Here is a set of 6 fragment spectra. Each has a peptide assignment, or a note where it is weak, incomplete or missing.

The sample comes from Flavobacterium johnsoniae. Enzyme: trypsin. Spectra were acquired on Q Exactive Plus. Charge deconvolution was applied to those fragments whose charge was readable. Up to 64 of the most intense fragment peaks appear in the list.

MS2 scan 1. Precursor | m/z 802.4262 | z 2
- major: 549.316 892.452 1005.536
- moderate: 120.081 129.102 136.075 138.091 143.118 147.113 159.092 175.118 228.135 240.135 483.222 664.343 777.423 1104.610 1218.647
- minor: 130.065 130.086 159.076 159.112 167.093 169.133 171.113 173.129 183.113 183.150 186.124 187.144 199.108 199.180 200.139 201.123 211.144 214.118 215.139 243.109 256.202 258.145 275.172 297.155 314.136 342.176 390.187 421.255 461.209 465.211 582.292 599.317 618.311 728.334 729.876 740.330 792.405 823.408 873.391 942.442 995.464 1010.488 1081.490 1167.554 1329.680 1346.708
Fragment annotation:
* 1005.536 = y8
* 892.452 = y7
* 549.316 = y4
* 777.423 = y6
* 120.081 = imm. F
* 1218.647 = y10
* 664.343 = y5
* 1104.610 = y9
* 228.135 = int(VQ)
* 175.118 = y1
* 240.135 = b3-H2O
* 483.222 = b5-NH3
* 243.109 = int(QN)
* 159.076 = b2
* 1346.708 = y11
* 200.139 = int(VQ-CO)
* 582.292 = b6-NH3
* 421.255 = y3
* 186.124 = int(NV-CO)
* 201.123 = int(TV)
* 342.176 = int(VQN)
* 599.317 = b6
* 173.129 = int(TV-CO)
* 183.113 = int(TV-H2O)
* 1329.680 = y11-NH3
* 214.118 = int(NV)
* 258.145 = b3
First choice: GTVQNVLDLN(+0.98)QFVR
ID confidence: 98%

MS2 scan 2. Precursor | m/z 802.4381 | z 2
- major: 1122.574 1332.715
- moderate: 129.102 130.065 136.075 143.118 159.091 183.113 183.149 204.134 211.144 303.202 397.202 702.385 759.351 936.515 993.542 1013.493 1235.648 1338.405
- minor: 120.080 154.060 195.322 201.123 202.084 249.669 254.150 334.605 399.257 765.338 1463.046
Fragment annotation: -
First choice: unknown

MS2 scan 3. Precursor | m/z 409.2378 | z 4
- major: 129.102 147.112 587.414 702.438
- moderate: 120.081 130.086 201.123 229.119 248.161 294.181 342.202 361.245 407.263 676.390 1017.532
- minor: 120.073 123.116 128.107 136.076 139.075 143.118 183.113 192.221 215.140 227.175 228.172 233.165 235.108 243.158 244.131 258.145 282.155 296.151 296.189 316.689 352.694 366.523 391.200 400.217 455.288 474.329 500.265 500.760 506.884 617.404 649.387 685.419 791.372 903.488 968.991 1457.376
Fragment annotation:
* 129.102 = a1
* 147.112 = y1
* 1017.532 = b8
* 407.263 = y3
* 294.181 = y2
* 120.081 = imm. F
* 130.086 = y1-NH3
* 903.488 = b7
* 400.217 = b3
* 500.265 = b8-H2O^2+
* 617.404 = y5
* 500.760 = b8-NH3^2+
First choice: (+57.02)-VKDLFDKNPLLFK
ID confidence: 40%
Lower-ranked matches: VKD(+57.02)LFDKNPLLFK (30%)

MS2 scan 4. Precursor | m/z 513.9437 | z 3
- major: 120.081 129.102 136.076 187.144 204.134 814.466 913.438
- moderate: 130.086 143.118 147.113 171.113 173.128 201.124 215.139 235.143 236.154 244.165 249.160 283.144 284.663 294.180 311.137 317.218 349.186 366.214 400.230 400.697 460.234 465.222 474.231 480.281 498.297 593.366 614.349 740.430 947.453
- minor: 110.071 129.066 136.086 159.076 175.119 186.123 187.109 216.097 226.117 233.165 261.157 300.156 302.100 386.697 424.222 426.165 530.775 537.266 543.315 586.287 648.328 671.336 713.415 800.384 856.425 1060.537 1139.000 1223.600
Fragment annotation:
* 129.102 = y1-H2O
* 136.076 = imm. Y
* 120.081 = imm. F
* 204.134 = y2
* 480.281 = y4
* 147.113 = y1
* 143.118 = int(IG-CO)
* 130.086 = y1-NH3
* 740.430 = y6
* 947.453 = b7
* 317.218 = y3
* 593.366 = y5
* 400.230 = b3
* 171.113 = int(IG)
* 465.222 = b7-H2O^2+
* 400.697 = b6^2+
* 474.231 = b7^2+
* 800.384 = b6
* 1060.537 = b8
* 186.123 = y2-H2O
* 261.157 = int(FI)
* 187.109 = y2-NH3
* 302.100 = int(D(+57.02)E)
* 233.165 = int(FI-CO)
* 530.775 = b8^2+
* 1223.600 = b9
* 424.222 = int(FIY)
* 671.336 = b5
First choice: RKDVD(+57.02)EFIYIGK
ID confidence: 60%
Lower-ranked matches: RKDVDE(+57.02)FIYIGK (10%)

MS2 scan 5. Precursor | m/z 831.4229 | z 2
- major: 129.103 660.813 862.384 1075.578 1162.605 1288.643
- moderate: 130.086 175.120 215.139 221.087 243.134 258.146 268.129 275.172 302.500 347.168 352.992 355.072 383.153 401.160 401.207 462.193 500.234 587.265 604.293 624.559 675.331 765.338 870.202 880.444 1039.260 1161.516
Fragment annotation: -
First choice: none found

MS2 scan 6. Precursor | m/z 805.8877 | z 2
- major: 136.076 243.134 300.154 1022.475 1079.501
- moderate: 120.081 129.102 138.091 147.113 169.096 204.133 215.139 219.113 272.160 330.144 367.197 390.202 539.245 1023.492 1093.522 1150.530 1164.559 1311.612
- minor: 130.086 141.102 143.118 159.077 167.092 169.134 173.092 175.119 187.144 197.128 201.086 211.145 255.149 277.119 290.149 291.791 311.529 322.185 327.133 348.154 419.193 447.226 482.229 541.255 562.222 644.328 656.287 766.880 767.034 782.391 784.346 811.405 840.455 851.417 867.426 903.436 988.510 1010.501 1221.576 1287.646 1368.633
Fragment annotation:
* 1079.501 = y9
* 136.076 = imm. Y
* 243.134 = b2
* 215.139 = a2
* 129.102 = y1-H2O
* 120.081 = imm. F
* 1150.530 = y10
* 219.113 = int(FA)
* 330.144 = int(EFA-H2O)
* 390.202 = b3
* 204.133 = y2
* 539.245 = y4
* 147.113 = y1
* 169.096 = int(AP)
* 367.197 = y3
* 419.193 = int(EFAA)
* 867.426 = y7
* 348.154 = int(EFA)
* 1221.576 = y11
* 1368.633 = y12
* 130.086 = y1-NH3
* 141.102 = int(AP-CO)
* 277.119 = int(EF)
* 290.149 = int(FAA)
First choice: IEFAAPDNTID(+57.02)YGK
ID confidence: 75%